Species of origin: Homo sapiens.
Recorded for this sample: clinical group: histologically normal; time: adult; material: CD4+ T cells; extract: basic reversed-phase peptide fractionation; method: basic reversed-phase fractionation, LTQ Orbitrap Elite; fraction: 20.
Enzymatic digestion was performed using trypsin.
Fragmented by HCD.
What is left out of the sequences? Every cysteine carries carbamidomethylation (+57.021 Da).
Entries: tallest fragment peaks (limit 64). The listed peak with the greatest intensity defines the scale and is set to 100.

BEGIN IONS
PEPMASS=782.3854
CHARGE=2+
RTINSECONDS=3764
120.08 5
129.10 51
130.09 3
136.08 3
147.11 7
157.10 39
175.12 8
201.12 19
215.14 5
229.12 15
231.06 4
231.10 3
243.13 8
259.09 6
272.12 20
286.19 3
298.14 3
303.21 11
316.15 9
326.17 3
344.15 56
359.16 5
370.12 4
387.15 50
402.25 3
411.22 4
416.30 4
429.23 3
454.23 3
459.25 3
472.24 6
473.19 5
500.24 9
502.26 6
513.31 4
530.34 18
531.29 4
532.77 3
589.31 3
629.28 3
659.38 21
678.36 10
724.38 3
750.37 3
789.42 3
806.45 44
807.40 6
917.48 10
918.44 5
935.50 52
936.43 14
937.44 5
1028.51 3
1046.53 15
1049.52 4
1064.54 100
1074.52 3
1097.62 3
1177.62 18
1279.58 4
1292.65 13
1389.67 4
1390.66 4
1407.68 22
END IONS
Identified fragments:
y_1 +K	147.11
y_2 +R	303.21
y_3 +I	416.30
y_4 +N	530.34
y_5 +E	659.38
y_6 +F	806.45
y_7 +E	935.50
y_8 +E	1064.54
y_8^2	532.77
y_9 +I	1177.62
y_9^2	589.31
y_10 +D	1292.65
y_11 +D	1407.68
b_1 +[Carbamyl]-L	157.10
b_2 +D	272.12
b_3 +D	387.15
b_4 +I	500.24
b_5 +E	629.28
y_1-NH3	130.09
y_2-NH3	286.19
y_4-NH3	513.31
y_6-NH3	789.42
y_7-H2O	917.48
y_7-H2O^2	459.25
y_8-H2O	1046.53
y_11-H2O	1389.67
y_11-NH3	1390.66
a_1	129.10
a_3	359.16
a_4	472.24
int(DI-CO)	201.12
int(IE-CO)	215.14
int(DI)	229.12
int(DD)	231.06
int(EE-CO)	231.10
int(IE)	243.13
int(EE)	259.09
int(DDI)	344.15
int(DDIE)	473.19
immonium F	120.08
Peptide: [Carbamyl]-LDDIEEFENIRK, probability 99%
Elemental formula: C67H106N18O25
Theoretical neutral mass: 1562.7577 Da
Error: -0.9 ppm
Protein match: Anaphase-promoting complex subunit CDC26 (CDC26, Q8NHZ8)
Observed mass: 1562.756 Da